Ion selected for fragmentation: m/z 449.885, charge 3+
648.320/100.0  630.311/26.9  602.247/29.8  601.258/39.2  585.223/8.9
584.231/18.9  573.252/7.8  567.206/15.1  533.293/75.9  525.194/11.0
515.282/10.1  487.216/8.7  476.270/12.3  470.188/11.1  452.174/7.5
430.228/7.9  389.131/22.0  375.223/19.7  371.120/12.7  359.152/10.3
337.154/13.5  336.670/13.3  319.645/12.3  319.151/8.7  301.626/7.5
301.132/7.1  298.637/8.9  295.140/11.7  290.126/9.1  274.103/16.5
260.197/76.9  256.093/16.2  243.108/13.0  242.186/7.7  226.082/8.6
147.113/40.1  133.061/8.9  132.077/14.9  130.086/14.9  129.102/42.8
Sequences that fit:
- NQKDDVN[Deamidated]GTDLK 99%
Calculated monoisotopic mass: 1346.6314 Da
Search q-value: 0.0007
Measured neutral mass: 1346.633 Da
Stretches of unproven order: N1-Q2, K3-D5
Labelled peaks: y1-H2O 129.102 | y1-NH3 130.086 | y1 147.113 | b2-NH3 226.082 | y2-H2O 242.186 | b2 243.108 | int N[Deamidated]GT-H2O 256.093 | y2 260.197 | int N[Deamidated]GT 274.103 | b5 2+ 301.132 | y3 375.223 | int N[Deamidated]GTD 389.131 | y4 476.270 | b9 2+ 487.216 | y5-H2O 515.282 | y5 533.293 | b5-NH3 584.231 | b5 601.258 | y6-H2O 630.311 | y6 648.320

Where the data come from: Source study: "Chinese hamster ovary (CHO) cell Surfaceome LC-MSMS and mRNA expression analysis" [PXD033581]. The biological source of the sample is Cricetulus griseus. Sample conditions: strain: CHO cells; material: cells; extract: cell surface capture N-glycopeptides (biotin hydrazide, streptavidin, PNGaseF release). Proteins were cut into peptides with trypsin. The spectra were recorded on Q Exactive HF-X.